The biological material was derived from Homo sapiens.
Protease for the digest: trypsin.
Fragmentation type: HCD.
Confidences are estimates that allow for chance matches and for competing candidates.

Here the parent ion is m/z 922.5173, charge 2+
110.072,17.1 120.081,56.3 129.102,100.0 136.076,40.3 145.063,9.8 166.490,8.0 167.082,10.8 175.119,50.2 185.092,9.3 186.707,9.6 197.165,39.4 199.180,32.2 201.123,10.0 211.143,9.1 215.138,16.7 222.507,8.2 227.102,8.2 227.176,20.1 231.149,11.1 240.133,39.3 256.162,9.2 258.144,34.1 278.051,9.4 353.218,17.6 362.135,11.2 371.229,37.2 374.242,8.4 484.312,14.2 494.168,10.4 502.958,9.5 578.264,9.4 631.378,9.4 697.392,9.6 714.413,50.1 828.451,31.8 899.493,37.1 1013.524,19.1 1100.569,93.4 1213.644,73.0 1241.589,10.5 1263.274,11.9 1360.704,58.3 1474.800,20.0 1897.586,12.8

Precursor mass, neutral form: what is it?
Neutral mass = 2 × (m/z − 1.00728) = 1843.020 Da.

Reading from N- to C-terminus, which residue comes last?
Arginine, symbol R.

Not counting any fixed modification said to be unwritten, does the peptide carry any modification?
None.

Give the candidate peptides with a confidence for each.
KELLFLSNANPSLLER (high)

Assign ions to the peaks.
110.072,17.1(?) 120.081,56.3(immonium F) 129.102,100.0(?) 136.076,40.3(?) 145.063,9.8(?) 166.490,8.0(?) 167.082,10.8(internal-PS-18) 175.119,50.2(y1) 185.092,9.3(internal-PS) 186.707,9.6(?) 197.165,39.4(?) 199.180,32.2(internal-LL-28) 201.123,10.0(internal-LS) 211.143,9.1(?) 215.138,16.7(?) 222.507,8.2(?) 227.102,8.2(?) 227.176,20.1(internal-LL) 231.149,11.1(?) 240.133,39.3(b2-18) 256.162,9.2(?) 258.144,34.1(b2) 278.051,9.4(?) 353.218,17.6(b3-18) 362.135,11.2(?) 371.229,37.2(b3) 374.242,8.4(internal-LLF) 484.312,14.2(b4) 494.168,10.4(?) 502.958,9.5(?) 578.264,9.4(?) 631.378,9.4(b5) 697.392,9.6(y6-17) 714.413,50.1(y6) 828.451,31.8(y7) 899.493,37.1(y8) 1013.524,19.1(y9) 1100.569,93.4(y10) 1213.644,73.0(y11) 1241.589,10.5(?) 1263.274,11.9(?) 1360.704,58.3(y12) 1474.800,20.0(?) 1897.586,12.8(?)

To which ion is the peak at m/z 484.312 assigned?
m/z 484.312 is identified as b4, representing the first 4 residues (KELL), charge 1+.

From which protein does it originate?
Small ribosomal subunit protein mS29 (DAP3, P51398), residues 378 to 393.